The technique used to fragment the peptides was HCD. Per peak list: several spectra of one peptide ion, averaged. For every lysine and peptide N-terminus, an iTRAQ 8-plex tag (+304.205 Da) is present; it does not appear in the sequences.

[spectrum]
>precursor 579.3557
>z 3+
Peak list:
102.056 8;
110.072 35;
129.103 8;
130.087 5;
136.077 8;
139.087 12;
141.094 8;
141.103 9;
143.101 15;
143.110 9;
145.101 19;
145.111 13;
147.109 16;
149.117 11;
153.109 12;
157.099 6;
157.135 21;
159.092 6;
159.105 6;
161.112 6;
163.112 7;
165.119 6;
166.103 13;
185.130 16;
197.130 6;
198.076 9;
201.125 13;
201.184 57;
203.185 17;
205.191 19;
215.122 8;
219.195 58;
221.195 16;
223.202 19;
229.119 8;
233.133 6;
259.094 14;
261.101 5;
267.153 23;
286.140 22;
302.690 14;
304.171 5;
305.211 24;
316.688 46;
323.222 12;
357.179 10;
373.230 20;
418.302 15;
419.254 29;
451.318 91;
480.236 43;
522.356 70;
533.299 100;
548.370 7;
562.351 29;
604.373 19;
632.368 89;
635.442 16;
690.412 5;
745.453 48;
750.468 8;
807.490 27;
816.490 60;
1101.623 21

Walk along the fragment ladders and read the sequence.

A neutral mass of 1735.045 Da follows from the precursor at m/z 579.3557 with charge 3+.

Reading from the C-terminal end, the y series starts at water plus a proton (19.018):
y1 451.318: +432.300 = K(+304.21)
y2 522.356: +71.038 = A
y3 635.442: +113.086 = L/I
y4 750.468: +115.026 = D
y5 807.490: +57.022 = G
From the final y ion to the whole peptide (MH+): 928.56 = an unread stretch

b fragments, read from the N-terminus, starting with one proton (1.007):
b1 419.254: +418.247 = N with the terminal +304.21
b2 533.299: +114.045 = N
b3 632.368: +99.069 = V
b4 745.453: +113.085 = L/I
b5 816.490: +71.037 = A
b? 1101.623: +285.133 = a gap that could be E + R, or V + W
From the final b ion to the whole peptide (MH+ minus water): 616.42 = an unread stretch

Joining the ladders at b 816.490 and y 807.490: 113.08 = L/I

The peptide that matches is NNVLALGDLAK, with a calculated mass of 1735.045 Da. The masses do not tell L from I, so that choice is not read from the ladders.

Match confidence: 99%
Peak identities: 451.318 [y1], 522.356 [y2], 635.442 [y3], 750.468 [y4], 807.490 [y5], 419.254 [b1], 533.299 [b2], 632.368 [b3], 745.453 [b4], 816.490 [b5], 1101.623 [b8], 604.373 [a3], 157.135 [internal-LA-CO], 185.130 [internal-LA], 201.125 [internal-DL-CO], 229.119 [internal-DL], 286.140 [internal-LGD], 357.179 [internal-ALGD], 305.211 [tag ion]